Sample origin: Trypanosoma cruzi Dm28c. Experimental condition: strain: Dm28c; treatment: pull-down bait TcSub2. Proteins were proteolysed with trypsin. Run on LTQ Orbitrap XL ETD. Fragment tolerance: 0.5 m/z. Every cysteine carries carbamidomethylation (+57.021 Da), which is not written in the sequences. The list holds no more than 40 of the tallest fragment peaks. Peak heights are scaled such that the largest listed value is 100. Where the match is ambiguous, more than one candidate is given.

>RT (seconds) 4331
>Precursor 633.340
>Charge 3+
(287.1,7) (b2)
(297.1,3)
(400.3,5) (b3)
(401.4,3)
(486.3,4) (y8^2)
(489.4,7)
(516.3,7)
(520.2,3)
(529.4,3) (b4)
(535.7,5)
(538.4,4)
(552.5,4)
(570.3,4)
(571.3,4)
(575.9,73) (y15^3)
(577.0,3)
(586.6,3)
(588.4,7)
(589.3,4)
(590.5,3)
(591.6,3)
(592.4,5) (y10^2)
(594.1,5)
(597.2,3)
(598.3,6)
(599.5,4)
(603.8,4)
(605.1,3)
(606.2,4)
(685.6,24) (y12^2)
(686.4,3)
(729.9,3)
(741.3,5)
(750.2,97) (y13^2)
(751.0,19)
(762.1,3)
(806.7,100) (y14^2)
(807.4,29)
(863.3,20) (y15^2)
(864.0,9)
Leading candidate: (+42.01)-MIIEDAIVDEVPTVRR
Confidence in the match: 0.90
Theoretical neutral mass: 1896.9979 Da
Cleavages seen: 6 of 15
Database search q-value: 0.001
Observed mass: 1896.998 Da
Stretches of unproven order: D5-A6, I7-V8, D9-R16